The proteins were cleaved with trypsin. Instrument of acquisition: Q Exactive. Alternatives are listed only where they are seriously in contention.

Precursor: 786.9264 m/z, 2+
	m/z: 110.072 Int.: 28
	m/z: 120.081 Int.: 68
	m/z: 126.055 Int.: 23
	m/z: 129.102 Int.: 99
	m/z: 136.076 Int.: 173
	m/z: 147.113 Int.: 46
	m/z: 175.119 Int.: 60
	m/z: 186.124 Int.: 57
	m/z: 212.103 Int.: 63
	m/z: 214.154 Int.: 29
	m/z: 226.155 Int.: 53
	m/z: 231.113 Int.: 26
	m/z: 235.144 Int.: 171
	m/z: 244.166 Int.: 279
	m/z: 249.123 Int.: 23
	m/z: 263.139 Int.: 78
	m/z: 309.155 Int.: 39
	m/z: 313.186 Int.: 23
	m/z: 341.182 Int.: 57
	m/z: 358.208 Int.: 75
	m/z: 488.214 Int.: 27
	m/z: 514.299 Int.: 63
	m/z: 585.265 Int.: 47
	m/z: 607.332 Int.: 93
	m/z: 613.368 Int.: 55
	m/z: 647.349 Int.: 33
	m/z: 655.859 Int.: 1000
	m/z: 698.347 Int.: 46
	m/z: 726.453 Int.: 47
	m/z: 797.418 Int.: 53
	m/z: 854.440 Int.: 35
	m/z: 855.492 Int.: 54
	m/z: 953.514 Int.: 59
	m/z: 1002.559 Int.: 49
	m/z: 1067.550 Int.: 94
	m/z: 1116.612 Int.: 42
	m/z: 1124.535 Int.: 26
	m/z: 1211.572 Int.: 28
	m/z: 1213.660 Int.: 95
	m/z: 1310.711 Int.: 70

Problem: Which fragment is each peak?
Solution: 147.113 = y1, 244.166 = y2, 358.208 = y3, 514.299 = y5, 613.368 = y6, 726.453 = y7, 855.492 = y8, 1002.559 = y9, 1116.612 = y10, 1213.660 = y11, 607.332 = y11^2, 1310.711 = y12, 655.859 = y12^2, 263.139 = b2, 129.102 = y1-H2O, 226.155 = y2-H2O, 341.182 = y3-NH3, 647.349 = y12-NH3^2, 235.144 = a2, 212.103 = int(PN), 309.155 = int(PPN), 488.214 = int(PNFE), 585.265 = int(PPNFE), 698.347 = int(PPNFEI), 120.081 = F immonium, 136.076 = Y immonium

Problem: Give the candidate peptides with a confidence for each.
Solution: VYPPNFEIVGVNPK (prob. 99%)

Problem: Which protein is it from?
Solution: Tetratricopeptide repeat protein (MXAN_3438, Q1D6T8), residues 1456 to 1469.

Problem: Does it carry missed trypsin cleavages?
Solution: No site was missed.

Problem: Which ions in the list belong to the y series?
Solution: y1, y2, y3, y5, y6, y7, y8, y9, y10, y11 and y12.

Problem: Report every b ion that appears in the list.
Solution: b2.